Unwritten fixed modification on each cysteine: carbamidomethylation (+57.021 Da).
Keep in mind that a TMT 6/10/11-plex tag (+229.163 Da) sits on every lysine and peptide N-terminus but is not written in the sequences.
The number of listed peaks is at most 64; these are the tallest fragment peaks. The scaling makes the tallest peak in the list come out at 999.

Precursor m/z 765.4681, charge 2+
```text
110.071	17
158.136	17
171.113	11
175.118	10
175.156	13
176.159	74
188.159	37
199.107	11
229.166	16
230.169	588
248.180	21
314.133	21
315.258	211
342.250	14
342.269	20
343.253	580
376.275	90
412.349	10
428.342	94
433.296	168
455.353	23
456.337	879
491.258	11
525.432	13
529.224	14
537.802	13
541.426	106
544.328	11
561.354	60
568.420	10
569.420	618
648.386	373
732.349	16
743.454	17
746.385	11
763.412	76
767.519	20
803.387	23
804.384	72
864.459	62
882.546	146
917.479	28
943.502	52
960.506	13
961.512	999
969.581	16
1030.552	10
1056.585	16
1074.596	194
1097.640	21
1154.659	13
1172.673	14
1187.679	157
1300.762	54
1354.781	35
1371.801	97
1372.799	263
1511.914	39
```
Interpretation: LLLPTDSQGK
Posterior probability: 99%
Error: -0.9 ppm
Cleavages seen: 9 of 9
Protein's organism: Nematostella vectensis
Precursor neutral mass: 1528.922 Da
Residues whose order the peaks leave open: none
What each peak is: 171.11: internal-PT-CO, 199.11: internal-PT, 230.17: intact tag, 314.13: internal-PTD, 315.26: a1, 343.25: b1, 376.28: y1, 428.34: a2, 433.30: y2, 456.34: b2, 529.22: internal-PTDSQ, 537.80: y8^2, 541.43: a3, 544.33: y3-NH3, 561.35: y3, 569.42: b3, 648.39: y4, 746.39: y5-NH3, 763.41: y5, 767.52: b5, 864.46: y6, 882.55: b6, 943.50: y7-H2O, 961.51: y7, 969.58: b7, 1056.59: y8-H2O, 1074.60: y8, 1097.64: b8, 1154.66: b9, 1187.68: y9

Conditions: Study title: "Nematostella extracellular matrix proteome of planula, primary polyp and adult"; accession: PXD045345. Organism: Nematostella vectensis. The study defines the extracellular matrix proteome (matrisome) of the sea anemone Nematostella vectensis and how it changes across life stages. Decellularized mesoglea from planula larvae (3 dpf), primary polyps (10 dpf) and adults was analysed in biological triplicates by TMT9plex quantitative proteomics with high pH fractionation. Experimental condition: material: decellularized mesoglea (extracellular matrix). Peptides were generated by digestion with trypsin. Spectra from Q Exactive.